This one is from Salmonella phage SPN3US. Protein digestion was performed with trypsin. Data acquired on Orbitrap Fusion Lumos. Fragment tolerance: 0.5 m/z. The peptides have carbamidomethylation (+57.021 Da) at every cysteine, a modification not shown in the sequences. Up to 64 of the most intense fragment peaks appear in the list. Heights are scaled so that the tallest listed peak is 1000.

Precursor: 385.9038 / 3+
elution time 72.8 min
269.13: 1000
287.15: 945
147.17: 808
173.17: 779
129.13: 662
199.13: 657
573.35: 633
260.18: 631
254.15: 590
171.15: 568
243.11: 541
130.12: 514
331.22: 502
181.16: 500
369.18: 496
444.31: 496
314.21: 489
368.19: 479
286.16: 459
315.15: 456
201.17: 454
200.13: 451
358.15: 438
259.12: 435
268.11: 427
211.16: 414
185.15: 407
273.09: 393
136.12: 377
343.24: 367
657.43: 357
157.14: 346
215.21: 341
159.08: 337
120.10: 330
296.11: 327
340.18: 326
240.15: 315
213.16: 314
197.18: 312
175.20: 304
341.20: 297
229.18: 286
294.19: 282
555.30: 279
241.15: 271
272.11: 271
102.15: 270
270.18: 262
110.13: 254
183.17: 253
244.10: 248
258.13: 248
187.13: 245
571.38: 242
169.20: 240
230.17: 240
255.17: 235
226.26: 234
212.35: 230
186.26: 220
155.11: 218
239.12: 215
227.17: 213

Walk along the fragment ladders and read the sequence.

The precursor appears at m/z 385.9038 with charge 3+; its neutral mass is 1154.690 Da.

y ladder (C-terminus first), start = water + proton (19.018):
y1 147.17: +128.15 = K/Q
y2 260.18: +113.01 = L/I
y3 331.22: +71.04 = A
y4 444.31: +113.09 = L/I
y5 573.35: +129.04 = E
MH+ minus the last y ion: 582.35 = a gap that this step does not resolve

In the b series, reading runs from the N-terminus and begins at a proton (1.007):
b2 159.08: +158.07 = possibly A + S, or G + T
b3 272.11: +113.03 = L/I
b4 369.18: +97.07 = P

Across the two ladders, b 369.18 to the complement of y 573.35: 214.17 = possibly D + V, or L/I + T

Result: [158.07]LP[214.17]ELAL(K/Q), incomplete where a mass is shown. Read L as L or I.

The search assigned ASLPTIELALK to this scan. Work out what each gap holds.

AS accounts for the 158.07 gap (calc. 158.069).
TI accounts for the 214.17 gap (calc. 214.132).
Calculated mass 1154.691 Da; observed 1154.690 Da.

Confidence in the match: confident
Labelled peaks:
129.13 → y1-18
147.17 → y1
159.08 → b2
260.18 → y2
272.11 → b3
287.15 → y5^2
331.22 → y3
369.18 → b4
444.31 → y4
555.30 → y5-18 or a6
573.35 → y5